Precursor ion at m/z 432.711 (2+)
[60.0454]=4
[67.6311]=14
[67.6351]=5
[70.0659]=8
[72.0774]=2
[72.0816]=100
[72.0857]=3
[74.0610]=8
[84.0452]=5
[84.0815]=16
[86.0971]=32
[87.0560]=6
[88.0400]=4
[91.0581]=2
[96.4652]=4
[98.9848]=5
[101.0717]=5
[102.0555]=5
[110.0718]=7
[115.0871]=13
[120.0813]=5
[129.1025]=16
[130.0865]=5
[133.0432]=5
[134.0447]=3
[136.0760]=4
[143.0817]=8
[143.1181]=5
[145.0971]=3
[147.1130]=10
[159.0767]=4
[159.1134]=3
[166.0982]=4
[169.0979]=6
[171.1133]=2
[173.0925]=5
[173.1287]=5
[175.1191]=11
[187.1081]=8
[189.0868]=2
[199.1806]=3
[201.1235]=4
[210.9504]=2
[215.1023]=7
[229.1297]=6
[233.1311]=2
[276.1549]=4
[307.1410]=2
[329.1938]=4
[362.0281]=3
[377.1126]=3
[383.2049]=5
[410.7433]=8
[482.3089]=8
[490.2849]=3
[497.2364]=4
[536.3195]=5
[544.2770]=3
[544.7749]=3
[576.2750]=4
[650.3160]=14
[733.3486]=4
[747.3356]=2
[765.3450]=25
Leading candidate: VDC(+57.02)TIEK
Probability correct: 0.98
Other candidates: none in contention
Modifications: carbamidomethylation on C3
Calculated mass: 863.4059 Da
Backbone bonds with an ion: 5 of 6
Organism: Pristionchus pacificus
Interpreted peaks: 72.0816 is imm. V; 74.0610 is imm. T; 84.0452 is imm. E-18; 84.0815 is imm. K-17; 86.0971 is imm. L/I; 88.0400 is imm. D; 102.0555 is imm. E; 129.1025 is y1-18; 130.0865 is y1-17; 133.0432 is imm. C(cam); 147.1130 is y1; 187.1081 is a2; 215.1023 is b2; 276.1549 is y2; 377.1126 is internal-DC(+57.02)T; 490.2849 is y4; 650.3160 is y5; 747.3356 is y6-18; 765.3450 is y6

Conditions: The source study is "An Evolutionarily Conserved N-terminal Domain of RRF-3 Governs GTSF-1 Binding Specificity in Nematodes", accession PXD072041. The study covers Caenorhabditis briggsae and Pristionchus pacificus. Experimental condition: material: whole animals (gravid adults); genotype: wild type; treatment: IgG control (rabbit IgG); time: adult; extract: immunoprecipitation. enzyme=trypsin. Tandem mass spectra were obtained on Q Exactive Plus by means of HCD fragmentation.